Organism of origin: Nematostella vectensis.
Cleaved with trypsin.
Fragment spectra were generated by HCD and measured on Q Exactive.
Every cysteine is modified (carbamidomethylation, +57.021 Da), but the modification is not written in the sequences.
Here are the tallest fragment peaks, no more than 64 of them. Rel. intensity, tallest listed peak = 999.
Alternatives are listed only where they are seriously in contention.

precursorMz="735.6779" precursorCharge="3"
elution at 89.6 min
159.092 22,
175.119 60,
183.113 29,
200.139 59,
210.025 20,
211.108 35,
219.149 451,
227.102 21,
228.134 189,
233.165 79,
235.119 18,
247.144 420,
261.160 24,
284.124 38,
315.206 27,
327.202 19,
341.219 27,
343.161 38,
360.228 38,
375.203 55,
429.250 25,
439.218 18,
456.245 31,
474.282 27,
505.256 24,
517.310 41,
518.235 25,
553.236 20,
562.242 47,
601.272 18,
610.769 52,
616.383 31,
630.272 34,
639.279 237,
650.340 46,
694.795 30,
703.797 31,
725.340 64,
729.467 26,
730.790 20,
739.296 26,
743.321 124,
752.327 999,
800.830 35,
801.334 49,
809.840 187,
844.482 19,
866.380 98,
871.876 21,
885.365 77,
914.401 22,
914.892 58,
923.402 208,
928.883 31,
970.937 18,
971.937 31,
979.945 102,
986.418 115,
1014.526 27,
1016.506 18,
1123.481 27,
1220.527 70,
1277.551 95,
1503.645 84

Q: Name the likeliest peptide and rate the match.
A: VFINLDPEGPHTCGYCGLR
Confidence: 0.99

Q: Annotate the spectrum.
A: 175.119: y1+ +R; 505.256: y4+ +CGL; 725.340: y6+ +GY; 885.365: y7+ +C; 986.418: y8+ +T; 1123.481: y9+ +H; 562.242: y9++; 1220.527: y10+ +P; 610.769: y10++; 1277.551: y11+ +G; 639.279: y11++; 703.797: y12++ +E; 1503.645: y13+ +P; 752.327: y13++; 809.840: y14++ +D; 866.380: y15++ +L; 923.402: y16++ +N; 979.945: y17++ +I; 247.144: b2+ +VF; 360.228: b3+ +I; 553.236: y9-H2O++; 630.272: y11-H2O++; 694.795: y12-H2O++; 743.321: y13-H2O++; 800.830: y14-H2O++; 801.334: y14-NH3++; 914.401: y16-H2O++; 914.892: y16-NH3++; 970.937: y17-H2O++; 219.149: a2+; 200.139: int IN-CO; 227.102: int PE; 228.134: int IN; 233.165: int FI-CO; 235.119: int PH; 261.160: int FI; 284.124: int PEG; 341.219: int INL; 343.161: int NLD; 375.203: int FIN; 456.245: int INLD; 518.235: int PEGPH

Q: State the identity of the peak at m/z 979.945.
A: m/z 979.945 = y17++; the last 17 residues (INLDPEGPHTCGYCGLR), charge 2+.